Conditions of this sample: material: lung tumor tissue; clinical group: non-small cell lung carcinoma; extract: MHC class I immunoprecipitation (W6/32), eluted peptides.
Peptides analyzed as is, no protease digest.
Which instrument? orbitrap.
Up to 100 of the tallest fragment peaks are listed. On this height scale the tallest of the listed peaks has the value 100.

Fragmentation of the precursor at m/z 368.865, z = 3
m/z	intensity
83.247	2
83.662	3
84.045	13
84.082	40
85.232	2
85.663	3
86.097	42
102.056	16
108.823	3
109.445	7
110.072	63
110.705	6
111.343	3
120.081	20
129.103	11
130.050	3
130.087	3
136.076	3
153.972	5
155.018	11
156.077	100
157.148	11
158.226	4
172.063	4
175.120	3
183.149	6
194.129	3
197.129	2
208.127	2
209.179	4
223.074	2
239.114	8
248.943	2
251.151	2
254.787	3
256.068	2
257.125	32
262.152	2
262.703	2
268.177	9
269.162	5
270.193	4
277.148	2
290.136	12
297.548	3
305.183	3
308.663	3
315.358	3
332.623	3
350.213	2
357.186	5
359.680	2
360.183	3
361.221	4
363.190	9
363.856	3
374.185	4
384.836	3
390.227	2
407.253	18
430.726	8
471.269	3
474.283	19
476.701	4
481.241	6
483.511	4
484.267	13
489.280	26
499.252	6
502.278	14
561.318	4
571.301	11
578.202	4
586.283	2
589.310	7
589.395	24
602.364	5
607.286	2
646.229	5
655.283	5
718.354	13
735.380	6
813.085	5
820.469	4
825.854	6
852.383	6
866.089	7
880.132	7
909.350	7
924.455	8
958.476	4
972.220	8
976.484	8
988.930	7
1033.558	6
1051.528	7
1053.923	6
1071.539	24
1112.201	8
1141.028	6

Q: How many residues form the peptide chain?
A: Residues: 9.

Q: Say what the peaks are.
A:
84.045  Imm-E-H2O
84.082  Imm-K-NH3
86.097  Imm-L/I
102.056  Imm-E
110.072  Imm-H
120.081  Imm-F
156.077  y1
208.127  b3-NH3(2+)
239.114  y2-H2O
251.151  b4-H2O(2+)
257.125  y2
268.177  b2-NH3
359.680  b6-NH3(2+)
363.190  prec-NH3(3+)
481.241  y4-H2O
499.252  y4
502.278  b4-NH3
586.283  y5
589.310  b5-NH3
718.354  b6-NH3
735.380  b6
958.476  y8-H2O
976.484  y8

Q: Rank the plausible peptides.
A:
- KRFSSEITH [99%]

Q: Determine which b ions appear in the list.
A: b6.